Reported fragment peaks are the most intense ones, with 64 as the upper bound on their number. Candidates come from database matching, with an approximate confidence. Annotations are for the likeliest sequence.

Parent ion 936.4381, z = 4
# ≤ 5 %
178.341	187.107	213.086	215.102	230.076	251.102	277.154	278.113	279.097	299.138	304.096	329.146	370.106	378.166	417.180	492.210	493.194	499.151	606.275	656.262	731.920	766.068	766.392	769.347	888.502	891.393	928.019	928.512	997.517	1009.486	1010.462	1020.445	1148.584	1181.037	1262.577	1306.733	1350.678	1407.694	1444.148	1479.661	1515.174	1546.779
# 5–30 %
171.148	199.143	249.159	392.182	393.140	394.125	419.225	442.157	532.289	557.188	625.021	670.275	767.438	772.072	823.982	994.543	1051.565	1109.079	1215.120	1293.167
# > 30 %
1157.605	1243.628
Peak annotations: 419.225 -> y4, 891.393 -> y8, 1020.445 -> y9, 1181.037 -> y20 2+, 1262.577 -> y21 2+, 1444.148 -> y24 2+, 1479.661 -> y25 2+, 1515.174 -> y26 2+, 1010.462 -> y26 3+, 199.143 -> b2, 171.148 -> a2
Candidate: VVIGMDVAASEFYSEDKTYDLNFKEENNN[Deamidated]GSQK (confidence 0.70); or VVIGMDVAASEFYSEDKTYDLNFKEEN[Deamidated]NNGSQK (confidence 0.10); or VVIGMDVAASEFYSEDKTYDLNFKEENN[Deamidated]NGSQK (confidence 0.10); or other (confidence 0.10)
Precursor neutral mass: 3741.723 Da

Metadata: organism=Arabidopsis thaliana. Sample conditions: material: whole seedlings; time: 11 days old. Protease used: trypsin. Acquired on Orbitrap Fusion Lumos with HCD.